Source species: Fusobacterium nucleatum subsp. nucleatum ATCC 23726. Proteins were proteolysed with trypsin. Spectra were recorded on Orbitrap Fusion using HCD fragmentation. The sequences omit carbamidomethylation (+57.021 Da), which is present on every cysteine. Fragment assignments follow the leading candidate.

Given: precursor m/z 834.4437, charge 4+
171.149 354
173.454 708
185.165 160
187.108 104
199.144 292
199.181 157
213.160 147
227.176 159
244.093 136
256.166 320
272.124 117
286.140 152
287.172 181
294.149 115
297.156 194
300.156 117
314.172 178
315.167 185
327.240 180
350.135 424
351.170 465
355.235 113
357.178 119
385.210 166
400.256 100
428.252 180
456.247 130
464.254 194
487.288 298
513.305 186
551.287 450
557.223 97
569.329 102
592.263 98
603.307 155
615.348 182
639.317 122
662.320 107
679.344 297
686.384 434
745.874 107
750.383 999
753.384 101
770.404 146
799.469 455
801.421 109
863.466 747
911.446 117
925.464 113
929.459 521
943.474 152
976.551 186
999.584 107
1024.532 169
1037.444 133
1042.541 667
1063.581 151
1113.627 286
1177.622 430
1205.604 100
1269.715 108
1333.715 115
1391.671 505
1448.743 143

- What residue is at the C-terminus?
  Lysine (K).

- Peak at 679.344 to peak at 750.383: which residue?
  The spacing of 71.039 matches alanine (A), whose residue mass is 71.037.

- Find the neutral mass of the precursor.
  M = (m/z − 1.00728) × 4 = 3333.746 Da.

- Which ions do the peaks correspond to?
  m/z 294.149: y2
m/z 351.170: y3
m/z 464.254: y4
m/z 551.287: y5
m/z 679.344: y6
m/z 750.383: y7
m/z 863.466: y8
m/z 976.551: y9
m/z 1063.581: y10
m/z 1177.622: y11
m/z 1333.715: y13
m/z 1448.743: y14
m/z 199.144: b2
m/z 256.166: b3
m/z 355.235: b4
m/z 513.305: b6
m/z 929.459: b10
m/z 1042.541: b11
m/z 1205.604: b12
m/z 1391.671: b14
m/z 287.172: y3-64
m/z 400.256: y4-64
m/z 487.288: y5-64
m/z 615.348: y6-64
m/z 662.320: y6-17
m/z 686.384: y7-64
m/z 799.469: y8-64
m/z 999.584: y10-64
m/z 1113.627: y11-64
m/z 1269.715: y13-64
m/z 911.446: b10-18
m/z 1024.532: b11-18
m/z 171.149: a2
m/z 327.240: a4
m/z 185.165: int VI-28
m/z 187.108: int VS
m/z 199.181: int IL-28
m/z 213.160: int VI
m/z 227.176: int IL
m/z 244.093: int ADG
m/z 272.124: int DGV
m/z 286.140: int ADV
m/z 297.156: int NSL-18
m/z 300.156: int LAD
m/z 314.172: int DVV
m/z 315.167: int NSL
m/z 350.135: int YAD
m/z 357.178: int LADG
m/z 385.210: int ADVV
m/z 428.252: int NSLL

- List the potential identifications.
  #1 VVGVSATGEELYADVVILADGVNSLLAQSLGM(+15.99)K [99%]

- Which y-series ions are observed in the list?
  y2, y3, y4, y5, y6, y7, y8, y9, y10, y11, y13 and y14.

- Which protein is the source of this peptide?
  FAD dependent oxidoreductase (fixC, D5REM2), residues 142 to 174.